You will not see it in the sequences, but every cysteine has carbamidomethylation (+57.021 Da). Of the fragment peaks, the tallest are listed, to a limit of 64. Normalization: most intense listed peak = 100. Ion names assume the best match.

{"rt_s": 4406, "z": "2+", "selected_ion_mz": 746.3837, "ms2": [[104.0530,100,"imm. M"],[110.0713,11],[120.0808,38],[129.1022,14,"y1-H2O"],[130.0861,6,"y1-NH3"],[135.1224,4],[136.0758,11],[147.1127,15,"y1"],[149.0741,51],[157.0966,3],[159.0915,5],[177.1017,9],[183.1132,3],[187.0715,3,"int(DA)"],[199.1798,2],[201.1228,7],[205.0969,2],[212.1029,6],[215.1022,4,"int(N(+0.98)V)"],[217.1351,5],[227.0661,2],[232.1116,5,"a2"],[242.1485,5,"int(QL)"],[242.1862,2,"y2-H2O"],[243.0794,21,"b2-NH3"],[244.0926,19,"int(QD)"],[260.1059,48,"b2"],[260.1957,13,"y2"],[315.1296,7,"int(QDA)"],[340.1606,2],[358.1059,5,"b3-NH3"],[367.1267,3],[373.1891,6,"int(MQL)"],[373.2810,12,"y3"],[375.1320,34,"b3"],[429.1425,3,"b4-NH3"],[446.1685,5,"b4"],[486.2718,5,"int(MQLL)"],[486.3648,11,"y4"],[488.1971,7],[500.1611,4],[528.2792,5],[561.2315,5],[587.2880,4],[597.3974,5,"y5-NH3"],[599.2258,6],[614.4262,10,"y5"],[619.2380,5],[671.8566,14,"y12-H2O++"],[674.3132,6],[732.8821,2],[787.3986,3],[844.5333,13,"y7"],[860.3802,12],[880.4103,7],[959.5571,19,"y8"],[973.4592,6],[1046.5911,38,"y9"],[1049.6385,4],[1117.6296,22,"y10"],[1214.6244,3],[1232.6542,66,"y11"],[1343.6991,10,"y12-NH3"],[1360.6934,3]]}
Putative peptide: MQDASN(+0.98)VMQLLLK
Assignment confidence: 0.99
Modified residues: deamidation on N6
Calculated mass: 1490.7473 Da
Share of listed intensity explained: 68%
Cleavages seen: 10 of 12
Organism: Homo sapiens
Observed mass: 1490.753 Da
Residues the ladder does not order: M1-Q2, V7-M8

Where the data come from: organism=Homo sapiens. Sample conditions: strain: HCA2-hTert; material: primary fibroblasts; genotype: ATG7 knockout; treatment: heavy SILAC labeling (13C6 Arg, 13C6 Lys); time: 2 days of labeling; medium: SILAC MEM with 15% dialyzed FBS; setting: confluent quiescent culture. These are HCD spectra.